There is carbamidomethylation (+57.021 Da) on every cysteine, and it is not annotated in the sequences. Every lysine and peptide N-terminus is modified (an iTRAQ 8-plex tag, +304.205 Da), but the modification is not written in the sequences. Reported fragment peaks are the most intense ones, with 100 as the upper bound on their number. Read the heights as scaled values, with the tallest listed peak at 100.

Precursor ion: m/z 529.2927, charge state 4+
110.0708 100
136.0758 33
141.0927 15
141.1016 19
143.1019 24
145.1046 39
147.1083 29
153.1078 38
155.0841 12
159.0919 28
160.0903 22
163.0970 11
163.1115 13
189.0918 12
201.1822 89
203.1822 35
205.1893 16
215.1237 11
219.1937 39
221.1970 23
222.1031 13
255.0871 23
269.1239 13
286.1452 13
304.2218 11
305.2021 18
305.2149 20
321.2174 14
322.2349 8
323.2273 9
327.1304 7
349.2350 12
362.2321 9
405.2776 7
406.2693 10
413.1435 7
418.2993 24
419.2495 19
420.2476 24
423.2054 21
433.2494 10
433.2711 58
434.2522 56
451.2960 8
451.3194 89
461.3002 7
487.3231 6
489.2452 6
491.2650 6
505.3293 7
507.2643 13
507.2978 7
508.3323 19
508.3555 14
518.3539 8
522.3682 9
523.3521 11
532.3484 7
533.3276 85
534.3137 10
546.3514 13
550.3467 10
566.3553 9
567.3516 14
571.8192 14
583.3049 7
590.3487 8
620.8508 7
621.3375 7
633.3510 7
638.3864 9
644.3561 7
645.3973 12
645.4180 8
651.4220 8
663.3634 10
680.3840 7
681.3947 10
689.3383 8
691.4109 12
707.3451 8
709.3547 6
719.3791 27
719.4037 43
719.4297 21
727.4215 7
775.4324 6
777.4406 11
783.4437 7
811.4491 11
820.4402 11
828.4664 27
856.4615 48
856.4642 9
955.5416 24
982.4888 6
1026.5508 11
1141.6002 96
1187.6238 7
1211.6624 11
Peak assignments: [(110.07, "immonium H"), (1141.60, "b7"), (451.32, "y1"), (533.33, "b2"), (434.25, "b1"), (856.46, "b4"), (719.40, "b3"), (159.09, "immonium W"), (828.47, "a4"), (955.54, "b5"), (305.21, "whole tag"), (691.41, "a3"), (777.44, "y4"), (1026.55, "b6"), (663.36, "y3-17"), (566.36, "y2"), (680.38, "y3"), (327.13, "internal PND"), (505.33, "a2"), (620.85, "y9-18(2+)"), (621.34, "y9-17(2+)")]
Proposed sequence: EVWHVADVPPNDK
Assignment confidence: very strong, 99%
Runners-up: none in contention
Mods: only the fixed ones
Formula: C82[13C]14H148N24[15N]2O27
Theoretical neutral mass: 2113.1418 Da
Share of listed intensity explained: 37%
Backbone bonds with an ion: 11 of 12
Organism: Arachis hypogaea
Neutral mass: 2113.142 Da
Stretches of unproven order: V8-P9

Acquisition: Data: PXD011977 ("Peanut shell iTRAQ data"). Organism of origin: Arachis hypogaea. Conditions of this sample: run type: fraction series; material: shell; extract: high-pH reversed-phase peptide fraction; itraq channels: mixed treatment conditions. Protease: trypsin. What were the spectra measured on? TripleTOF 5600.